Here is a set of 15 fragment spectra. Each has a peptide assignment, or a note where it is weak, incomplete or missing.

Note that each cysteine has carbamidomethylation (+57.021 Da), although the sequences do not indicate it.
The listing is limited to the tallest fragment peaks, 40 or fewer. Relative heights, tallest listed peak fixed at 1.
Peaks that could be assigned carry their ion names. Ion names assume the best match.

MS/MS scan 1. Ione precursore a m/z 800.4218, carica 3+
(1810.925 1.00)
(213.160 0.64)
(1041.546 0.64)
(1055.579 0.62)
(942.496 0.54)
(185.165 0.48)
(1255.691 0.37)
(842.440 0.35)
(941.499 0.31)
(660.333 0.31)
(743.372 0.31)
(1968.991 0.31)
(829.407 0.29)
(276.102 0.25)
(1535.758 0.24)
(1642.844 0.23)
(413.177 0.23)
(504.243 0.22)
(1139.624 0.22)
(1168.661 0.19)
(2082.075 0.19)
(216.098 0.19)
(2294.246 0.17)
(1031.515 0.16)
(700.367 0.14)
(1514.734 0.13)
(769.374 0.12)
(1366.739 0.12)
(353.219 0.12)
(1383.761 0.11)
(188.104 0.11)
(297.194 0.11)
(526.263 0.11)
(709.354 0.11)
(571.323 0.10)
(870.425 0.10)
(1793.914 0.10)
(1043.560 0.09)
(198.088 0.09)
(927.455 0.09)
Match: unidentified
Neutral mass: 2398.244 Da

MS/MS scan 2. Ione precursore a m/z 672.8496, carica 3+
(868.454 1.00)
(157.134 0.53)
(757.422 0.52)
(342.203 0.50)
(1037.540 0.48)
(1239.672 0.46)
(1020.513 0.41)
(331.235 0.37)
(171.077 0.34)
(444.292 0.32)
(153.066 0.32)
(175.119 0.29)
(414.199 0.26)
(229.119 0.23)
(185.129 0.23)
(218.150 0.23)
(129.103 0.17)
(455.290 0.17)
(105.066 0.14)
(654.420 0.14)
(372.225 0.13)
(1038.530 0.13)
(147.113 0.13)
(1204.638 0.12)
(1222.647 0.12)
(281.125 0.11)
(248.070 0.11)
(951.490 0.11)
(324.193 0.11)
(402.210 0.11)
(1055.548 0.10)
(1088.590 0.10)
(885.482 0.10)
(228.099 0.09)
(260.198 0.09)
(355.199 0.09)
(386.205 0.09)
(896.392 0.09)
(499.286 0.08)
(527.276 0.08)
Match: no confident match
Neutral mass: 2015.527 Da

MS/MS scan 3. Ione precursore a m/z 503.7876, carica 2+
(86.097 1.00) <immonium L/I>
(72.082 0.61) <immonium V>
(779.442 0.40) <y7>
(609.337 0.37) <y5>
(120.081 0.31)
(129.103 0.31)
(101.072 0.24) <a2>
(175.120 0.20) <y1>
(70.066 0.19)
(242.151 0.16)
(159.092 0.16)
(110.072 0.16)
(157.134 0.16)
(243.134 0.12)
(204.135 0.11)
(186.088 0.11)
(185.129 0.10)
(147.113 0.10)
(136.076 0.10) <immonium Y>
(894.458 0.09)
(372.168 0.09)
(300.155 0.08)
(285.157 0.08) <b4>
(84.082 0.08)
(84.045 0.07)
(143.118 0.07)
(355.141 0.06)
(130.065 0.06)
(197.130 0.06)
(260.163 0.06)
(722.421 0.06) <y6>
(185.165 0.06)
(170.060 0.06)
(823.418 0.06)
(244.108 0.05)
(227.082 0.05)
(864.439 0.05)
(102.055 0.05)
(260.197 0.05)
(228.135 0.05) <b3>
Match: AGVGIGTLYR [0.80] or something else [0.20]
Neutral mass: 1005.561 Da

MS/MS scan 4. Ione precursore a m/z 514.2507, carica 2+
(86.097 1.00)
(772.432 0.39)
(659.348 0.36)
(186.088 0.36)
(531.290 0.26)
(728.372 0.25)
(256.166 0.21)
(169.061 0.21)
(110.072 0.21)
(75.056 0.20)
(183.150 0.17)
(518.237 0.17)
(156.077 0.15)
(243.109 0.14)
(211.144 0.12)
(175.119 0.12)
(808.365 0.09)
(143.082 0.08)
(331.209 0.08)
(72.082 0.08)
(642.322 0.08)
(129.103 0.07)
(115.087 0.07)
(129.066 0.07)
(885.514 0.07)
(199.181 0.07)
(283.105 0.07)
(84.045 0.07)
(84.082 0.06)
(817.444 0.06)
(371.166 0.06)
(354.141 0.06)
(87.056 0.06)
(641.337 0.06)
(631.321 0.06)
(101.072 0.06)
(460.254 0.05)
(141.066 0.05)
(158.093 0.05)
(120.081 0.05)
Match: no peptide assigned
Neutral mass: 1026.487 Da

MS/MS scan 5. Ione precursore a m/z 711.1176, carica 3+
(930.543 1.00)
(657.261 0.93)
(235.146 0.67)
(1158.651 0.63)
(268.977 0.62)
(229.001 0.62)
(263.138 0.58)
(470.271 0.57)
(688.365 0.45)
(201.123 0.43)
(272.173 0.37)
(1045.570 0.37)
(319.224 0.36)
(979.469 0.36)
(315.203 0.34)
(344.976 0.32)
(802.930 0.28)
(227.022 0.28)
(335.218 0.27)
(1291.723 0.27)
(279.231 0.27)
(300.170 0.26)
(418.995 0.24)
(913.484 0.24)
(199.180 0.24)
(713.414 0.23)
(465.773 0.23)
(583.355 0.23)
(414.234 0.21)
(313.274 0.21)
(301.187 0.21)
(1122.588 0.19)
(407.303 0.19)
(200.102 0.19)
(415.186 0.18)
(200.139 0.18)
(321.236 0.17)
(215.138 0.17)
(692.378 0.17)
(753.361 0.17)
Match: no confident match
Neutral mass: 2130.331 Da

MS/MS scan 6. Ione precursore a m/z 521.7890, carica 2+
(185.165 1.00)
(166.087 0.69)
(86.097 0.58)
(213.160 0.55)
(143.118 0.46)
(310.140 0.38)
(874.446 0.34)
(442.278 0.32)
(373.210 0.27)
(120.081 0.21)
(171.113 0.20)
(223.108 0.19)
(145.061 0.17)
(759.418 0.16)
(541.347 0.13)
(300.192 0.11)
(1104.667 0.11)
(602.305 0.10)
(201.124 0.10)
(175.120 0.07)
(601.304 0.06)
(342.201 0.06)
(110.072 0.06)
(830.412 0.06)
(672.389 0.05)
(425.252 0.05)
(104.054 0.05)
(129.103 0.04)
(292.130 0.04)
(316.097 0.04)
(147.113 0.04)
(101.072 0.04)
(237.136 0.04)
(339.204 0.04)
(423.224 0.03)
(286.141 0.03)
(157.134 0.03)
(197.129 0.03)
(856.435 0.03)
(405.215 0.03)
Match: unknown
Neutral mass: 1041.563 Da

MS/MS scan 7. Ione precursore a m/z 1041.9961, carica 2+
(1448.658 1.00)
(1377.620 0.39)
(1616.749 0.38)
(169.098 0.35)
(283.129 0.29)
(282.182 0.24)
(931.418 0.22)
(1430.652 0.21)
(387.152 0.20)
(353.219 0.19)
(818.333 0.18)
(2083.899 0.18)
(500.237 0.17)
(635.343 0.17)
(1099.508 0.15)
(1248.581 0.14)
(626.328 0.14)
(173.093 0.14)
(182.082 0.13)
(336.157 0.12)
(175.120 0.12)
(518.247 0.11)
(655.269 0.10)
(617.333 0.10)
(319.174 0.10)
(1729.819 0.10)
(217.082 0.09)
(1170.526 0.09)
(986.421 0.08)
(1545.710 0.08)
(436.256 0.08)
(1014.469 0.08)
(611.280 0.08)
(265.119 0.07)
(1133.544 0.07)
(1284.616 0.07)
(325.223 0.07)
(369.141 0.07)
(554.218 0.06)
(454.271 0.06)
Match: unknown
Neutral mass: 2081.978 Da

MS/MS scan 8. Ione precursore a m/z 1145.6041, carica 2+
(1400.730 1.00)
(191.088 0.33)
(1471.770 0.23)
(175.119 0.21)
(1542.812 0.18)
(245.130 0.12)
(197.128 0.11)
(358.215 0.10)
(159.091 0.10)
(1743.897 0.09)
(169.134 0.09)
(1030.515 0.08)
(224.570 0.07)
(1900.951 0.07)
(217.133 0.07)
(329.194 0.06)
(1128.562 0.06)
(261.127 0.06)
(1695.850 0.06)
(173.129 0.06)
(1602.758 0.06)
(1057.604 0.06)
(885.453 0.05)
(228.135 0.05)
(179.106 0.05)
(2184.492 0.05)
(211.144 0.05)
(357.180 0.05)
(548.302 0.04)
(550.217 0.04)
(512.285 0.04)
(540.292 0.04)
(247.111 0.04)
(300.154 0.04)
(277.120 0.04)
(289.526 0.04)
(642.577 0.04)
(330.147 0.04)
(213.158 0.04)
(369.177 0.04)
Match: no confident match
Neutral mass: 2289.194 Da

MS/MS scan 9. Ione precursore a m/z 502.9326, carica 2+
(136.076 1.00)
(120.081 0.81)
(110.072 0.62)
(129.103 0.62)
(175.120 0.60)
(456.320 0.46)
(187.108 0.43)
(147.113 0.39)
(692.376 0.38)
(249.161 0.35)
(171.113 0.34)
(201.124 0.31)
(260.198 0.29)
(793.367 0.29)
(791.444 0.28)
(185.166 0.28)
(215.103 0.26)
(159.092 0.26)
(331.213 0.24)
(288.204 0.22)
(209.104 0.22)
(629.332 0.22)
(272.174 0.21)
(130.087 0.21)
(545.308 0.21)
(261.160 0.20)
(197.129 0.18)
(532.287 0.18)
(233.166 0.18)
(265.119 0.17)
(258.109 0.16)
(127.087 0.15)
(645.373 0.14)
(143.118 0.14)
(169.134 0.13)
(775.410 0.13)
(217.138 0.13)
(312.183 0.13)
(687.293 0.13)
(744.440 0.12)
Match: unassigned
Neutral mass: 1003.851 Da

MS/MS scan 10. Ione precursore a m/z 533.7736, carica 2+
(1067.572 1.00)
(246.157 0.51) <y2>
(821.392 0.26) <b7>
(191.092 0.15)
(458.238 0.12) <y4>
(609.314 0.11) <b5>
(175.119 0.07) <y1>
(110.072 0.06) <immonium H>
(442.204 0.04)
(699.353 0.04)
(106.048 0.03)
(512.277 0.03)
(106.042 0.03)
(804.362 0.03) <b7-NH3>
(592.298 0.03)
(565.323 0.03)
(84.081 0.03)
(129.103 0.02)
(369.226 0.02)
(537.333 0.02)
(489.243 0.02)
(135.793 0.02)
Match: SLHRDPDAR [0.75] or something else [0.25]
Neutral mass: 1065.533 Da

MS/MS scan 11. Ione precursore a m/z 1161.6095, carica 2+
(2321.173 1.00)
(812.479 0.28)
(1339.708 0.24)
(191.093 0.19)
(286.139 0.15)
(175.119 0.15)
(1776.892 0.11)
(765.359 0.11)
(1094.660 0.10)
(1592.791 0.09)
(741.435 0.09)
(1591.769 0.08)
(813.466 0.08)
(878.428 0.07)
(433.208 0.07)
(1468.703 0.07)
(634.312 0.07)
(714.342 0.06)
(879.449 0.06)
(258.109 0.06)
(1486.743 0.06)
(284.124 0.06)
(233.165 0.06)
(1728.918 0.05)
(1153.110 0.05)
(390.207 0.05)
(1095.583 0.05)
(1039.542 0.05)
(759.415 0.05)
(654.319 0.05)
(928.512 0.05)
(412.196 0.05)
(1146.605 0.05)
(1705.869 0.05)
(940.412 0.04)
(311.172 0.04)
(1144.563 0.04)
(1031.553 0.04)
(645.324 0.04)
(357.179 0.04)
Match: none found
Neutral mass: 2321.204 Da

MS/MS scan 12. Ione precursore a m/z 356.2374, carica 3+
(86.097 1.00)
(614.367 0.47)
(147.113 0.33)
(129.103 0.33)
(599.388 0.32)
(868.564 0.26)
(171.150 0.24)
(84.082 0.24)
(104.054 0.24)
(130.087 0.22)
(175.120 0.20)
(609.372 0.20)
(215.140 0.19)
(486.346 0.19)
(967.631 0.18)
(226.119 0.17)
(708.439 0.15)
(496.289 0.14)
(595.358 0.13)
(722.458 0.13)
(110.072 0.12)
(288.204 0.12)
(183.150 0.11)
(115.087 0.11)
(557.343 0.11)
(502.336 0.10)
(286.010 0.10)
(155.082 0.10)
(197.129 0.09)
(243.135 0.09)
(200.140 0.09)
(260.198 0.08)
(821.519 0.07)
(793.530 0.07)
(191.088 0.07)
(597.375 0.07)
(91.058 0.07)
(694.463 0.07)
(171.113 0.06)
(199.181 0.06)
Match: unknown
Neutral mass: 1065.690 Da

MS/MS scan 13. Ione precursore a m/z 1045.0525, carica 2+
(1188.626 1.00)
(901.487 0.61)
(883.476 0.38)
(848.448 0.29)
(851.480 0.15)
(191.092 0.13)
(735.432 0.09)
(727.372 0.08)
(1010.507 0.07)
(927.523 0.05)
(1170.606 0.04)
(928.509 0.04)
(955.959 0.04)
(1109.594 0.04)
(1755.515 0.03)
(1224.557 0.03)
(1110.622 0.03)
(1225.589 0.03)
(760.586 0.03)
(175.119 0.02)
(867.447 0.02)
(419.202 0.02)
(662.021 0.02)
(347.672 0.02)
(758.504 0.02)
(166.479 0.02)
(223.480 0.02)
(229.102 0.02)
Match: none found
Neutral mass: 2088.090 Da

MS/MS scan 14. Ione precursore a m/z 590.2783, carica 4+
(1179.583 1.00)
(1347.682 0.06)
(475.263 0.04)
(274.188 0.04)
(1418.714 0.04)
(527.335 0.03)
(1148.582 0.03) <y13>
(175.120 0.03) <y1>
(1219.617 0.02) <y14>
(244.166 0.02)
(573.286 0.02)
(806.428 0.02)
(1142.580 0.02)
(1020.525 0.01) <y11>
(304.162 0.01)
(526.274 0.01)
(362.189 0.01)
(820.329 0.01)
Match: M[+15.9949]SGTTTSGDERAAGVPRHGGGGAGR [0.30] or something else [0.70]
Neutral mass: 2357.084 Da

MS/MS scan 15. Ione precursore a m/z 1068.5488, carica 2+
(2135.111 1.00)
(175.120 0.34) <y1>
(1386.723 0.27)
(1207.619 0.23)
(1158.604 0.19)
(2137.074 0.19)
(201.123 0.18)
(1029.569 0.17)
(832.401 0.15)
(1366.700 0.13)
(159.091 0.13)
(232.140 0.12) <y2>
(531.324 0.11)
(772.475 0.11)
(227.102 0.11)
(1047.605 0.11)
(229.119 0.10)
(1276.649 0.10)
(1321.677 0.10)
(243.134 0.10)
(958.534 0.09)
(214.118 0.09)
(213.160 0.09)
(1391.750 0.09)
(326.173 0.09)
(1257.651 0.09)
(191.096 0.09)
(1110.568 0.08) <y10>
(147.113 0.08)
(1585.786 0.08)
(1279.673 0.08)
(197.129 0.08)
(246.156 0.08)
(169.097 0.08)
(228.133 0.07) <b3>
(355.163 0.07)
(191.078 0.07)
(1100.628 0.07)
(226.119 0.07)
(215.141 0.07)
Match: GGLVVTAADEIHADVLVEDGR [0.40] or something else [0.60]
Neutral mass: 2135.083 Da

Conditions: Organism(s): Streptomyces rimosus subsp. rimosus. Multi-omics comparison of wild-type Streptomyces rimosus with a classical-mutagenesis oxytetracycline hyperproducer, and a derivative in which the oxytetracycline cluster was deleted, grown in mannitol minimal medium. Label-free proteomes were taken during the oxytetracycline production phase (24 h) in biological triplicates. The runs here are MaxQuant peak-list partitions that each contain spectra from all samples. The digestion used trypsin. Run on Q Exactive HF. Note that fragments of known charge are reported as if singly charged.